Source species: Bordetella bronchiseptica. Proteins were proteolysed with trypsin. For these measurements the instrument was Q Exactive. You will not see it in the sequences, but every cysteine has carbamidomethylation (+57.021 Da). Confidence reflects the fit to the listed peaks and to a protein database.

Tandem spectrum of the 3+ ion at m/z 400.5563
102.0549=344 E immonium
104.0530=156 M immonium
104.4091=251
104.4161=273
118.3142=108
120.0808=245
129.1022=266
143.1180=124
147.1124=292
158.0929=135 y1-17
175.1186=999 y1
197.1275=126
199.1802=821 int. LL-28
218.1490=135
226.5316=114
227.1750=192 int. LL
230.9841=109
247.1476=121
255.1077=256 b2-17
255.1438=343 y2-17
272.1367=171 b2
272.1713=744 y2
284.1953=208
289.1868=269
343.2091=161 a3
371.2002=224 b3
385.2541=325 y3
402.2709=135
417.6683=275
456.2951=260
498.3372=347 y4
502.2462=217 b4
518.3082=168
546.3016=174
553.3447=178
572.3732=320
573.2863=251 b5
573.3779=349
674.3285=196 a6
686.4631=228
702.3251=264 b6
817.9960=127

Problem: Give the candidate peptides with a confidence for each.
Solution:
1. DRVMAELLPR, very strong, 99%

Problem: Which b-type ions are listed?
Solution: b2, b3, b4, b5 and b6.